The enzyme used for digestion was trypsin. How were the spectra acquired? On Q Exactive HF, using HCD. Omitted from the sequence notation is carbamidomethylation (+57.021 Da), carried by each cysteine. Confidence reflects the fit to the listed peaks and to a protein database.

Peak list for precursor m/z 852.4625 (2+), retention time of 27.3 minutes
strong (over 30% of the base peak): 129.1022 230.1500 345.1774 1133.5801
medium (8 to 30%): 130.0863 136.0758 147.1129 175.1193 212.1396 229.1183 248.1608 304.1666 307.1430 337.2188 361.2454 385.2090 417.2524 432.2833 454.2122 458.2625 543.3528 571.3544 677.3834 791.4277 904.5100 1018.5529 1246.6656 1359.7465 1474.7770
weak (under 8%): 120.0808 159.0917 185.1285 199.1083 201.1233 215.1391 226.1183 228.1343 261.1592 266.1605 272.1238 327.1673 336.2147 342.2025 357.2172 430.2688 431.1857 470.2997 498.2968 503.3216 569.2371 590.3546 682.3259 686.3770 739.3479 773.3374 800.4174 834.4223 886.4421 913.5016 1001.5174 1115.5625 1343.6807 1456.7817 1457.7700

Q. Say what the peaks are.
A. 147.1129 y_1; 248.1608 y_2; 361.2454 y_3; 432.2833 y_4; 503.3216 y_5; 590.3546 y_6; 677.3834 y_7; 791.4277 y_8; 904.5100 y_9; 1018.5529 y_10; 1133.5801 y_11; 1246.6656 y_12; 1359.7465 y_13; 1474.7770 y_14; 230.1500 b_2; 345.1774 b_3; 458.2625 b_4; 686.3770 b_6; 800.4174 b_7; 913.5016 b_8; 1343.6807 b_13; 129.1022 y_1-H2O; 130.0863 y_1-NH3; 1115.5625 y_11-H2O; 212.1396 b_2-H2O; 327.1673 b_3-H2O; 430.2688 a_4; 185.1285 internal AI; 201.1233 internal DL-CO; 215.1391 internal IT; 228.1343 internal NI; 229.1183 internal DL; 342.2025 internal DLI; 470.2997 internal KDLI

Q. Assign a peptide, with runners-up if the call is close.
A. TKDLIDNINSSAAITK (99%)

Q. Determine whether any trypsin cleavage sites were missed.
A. The count is 1, after K2.